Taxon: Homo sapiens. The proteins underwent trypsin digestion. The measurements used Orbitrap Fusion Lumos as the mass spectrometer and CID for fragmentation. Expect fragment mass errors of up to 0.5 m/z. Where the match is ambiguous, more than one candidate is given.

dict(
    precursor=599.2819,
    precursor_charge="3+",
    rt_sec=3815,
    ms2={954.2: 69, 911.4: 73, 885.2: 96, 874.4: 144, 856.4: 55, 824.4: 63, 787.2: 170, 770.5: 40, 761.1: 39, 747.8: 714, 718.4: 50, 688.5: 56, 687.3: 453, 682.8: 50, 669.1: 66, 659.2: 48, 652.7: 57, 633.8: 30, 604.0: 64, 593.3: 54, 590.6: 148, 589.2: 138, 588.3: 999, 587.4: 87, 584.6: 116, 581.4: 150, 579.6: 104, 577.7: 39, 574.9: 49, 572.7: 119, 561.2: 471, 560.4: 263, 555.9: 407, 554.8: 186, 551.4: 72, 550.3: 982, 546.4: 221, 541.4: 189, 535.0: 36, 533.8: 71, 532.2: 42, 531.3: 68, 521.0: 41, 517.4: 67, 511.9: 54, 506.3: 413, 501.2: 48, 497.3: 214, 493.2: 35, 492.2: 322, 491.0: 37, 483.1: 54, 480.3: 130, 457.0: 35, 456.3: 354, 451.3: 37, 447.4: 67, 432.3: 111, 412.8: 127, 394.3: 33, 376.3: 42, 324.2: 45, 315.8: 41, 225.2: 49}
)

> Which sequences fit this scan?
1. (tmt)-FDS(ph)PESHVGVAWR, confident

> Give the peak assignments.
412.8: y7 2+ | 432.3: y3 | 456.3: y8 2+ | 492.2: b2 | 493.2: b2 isotope | 506.3: b7-H3PO4 2+ | 531.3: y4 | 546.4: b7-H2O 2+ | 560.4: y10-H2O 2+ | 561.2: b3-H3PO4 | 584.6: b9-H3PO4 2+ | 588.3: y5 | 589.2: y5 isotope | 604.0: y11-H3PO4 2+ | 652.7: y11 2+ | 659.2: b3 | 682.8: b10 2+ | 687.3: y6 | 688.5: y6 isotope | 718.4: b11 2+ | 787.2: b5-H3PO4 | 824.4: y7 | 874.4: b6-H3PO4 | 885.2: b5 | 911.4: y8

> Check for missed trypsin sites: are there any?
No, none.

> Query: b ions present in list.
b2, b3, b5, b10 and b11.